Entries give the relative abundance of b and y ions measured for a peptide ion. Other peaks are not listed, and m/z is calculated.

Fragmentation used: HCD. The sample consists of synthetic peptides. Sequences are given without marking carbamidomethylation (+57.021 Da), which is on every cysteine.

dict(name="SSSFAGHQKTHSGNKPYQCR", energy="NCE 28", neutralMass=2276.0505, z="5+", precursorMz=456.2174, peak_mz=np.array([802.392, 723.324, 674.315, 672.659, 626.271, 623.791, 623.636, 599.957, 580.950, 555.261, 535.263, 511.745, 492.577, 463.208, 449.879, 416.196, 362.166, 175.071]), abundance=np.array([518, 3545, 800, 2595, 947, 1350, 10000, 5303, 1932, 3110, 3660, 692, 743, 933, 872, 1195, 2339, 3782]), label=["y13 2+", "y5", "y11 2+", "y17 3+", "y4", "y10 2+", "y16 3+", "y15 3+", "y14 3+", "y9 2+", "y13 3+", "y8 2+", "y12 3+", "y3", "y11 3+", "y10 3+", "y5 2+", "b2"])

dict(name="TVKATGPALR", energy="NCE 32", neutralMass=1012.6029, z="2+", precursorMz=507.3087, peak_mz=np.array([813.494, 685.399, 614.362, 513.314, 501.303, 456.785, 456.293, 407.251, 400.255, 329.218, 288.203, 201.123, 175.119]), abundance=np.array([6499, 10000, 5767, 2444, 266, 463, 811, 6958, 1094, 268, 206, 1241, 1667]), label=["y8", "y7", "y6", "y5", "b5", "y9 2+", "y4", "y8 2+", "b4", "b3", "y2", "b2", "y1"])

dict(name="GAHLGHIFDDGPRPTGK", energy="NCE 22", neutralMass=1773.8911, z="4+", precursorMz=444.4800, peak_mz=np.array([942.464, 712.410, 698.852, 686.373, 601.812, 573.297, 573.289, 560.762, 549.618, 545.270, 543.602, 532.251, 524.595, 503.932, 474.738, 471.736, 466.237, 458.562, 447.230, 436.230, 417.224, 414.222, 401.544, 379.209, 363.849, 356.709, 343.690, 328.198, 287.148, 266.125, 204.134, 201.621, 147.113, 129.066]), abundance=np.array([156, 214, 109, 240, 2257, 3911, 3911, 245, 5303, 10000, 2036, 4866, 344, 3440, 2761, 2269, 1975, 372, 702, 1960, 787, 3865, 2306, 545, 108, 9058, 2452, 101, 2710, 1315, 182, 83, 522, 472]), label=["y9", "y7", "y13 2+", "b7", "y11 2+", "y16 3+", "b6", "b11 2+", "y15 3+", "y10 2+", "b16 3+", "b10 2+", "b15 3+", "y14 3+", "b9 2+", "y9 2+", "y13 3+", "b13 3+", "y12 3+", "b5", "b8 2+", "y8 2+", "y11 3+", "b4", "y10 3+", "y7 2+", "b7 2+", "y6 2+", "b6 2+", "b3", "y2", "y4 2+", "y1", "b2"])

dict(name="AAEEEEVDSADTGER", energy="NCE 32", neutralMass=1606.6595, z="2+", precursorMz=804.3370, peak_mz=np.array([1465.593, 1336.550, 1207.507, 1078.465, 949.422, 873.347, 850.354, 758.320, 735.327, 659.252, 648.295, 577.258, 530.209, 462.231, 401.167, 361.183, 304.162, 272.124, 175.119, 143.081]), abundance=np.array([323, 1897, 3655, 4771, 6279, 154, 10000, 386, 5078, 984, 1544, 1825, 1063, 3679, 1636, 767, 188, 2238, 811, 2920]), label=["y13", "y12", "y11", "y10", "y9", "b8", "y8", "b7", "y7", "b6", "y6", "y5", "b5", "y4", "b4", "y3", "y2", "b3", "y1", "b2"])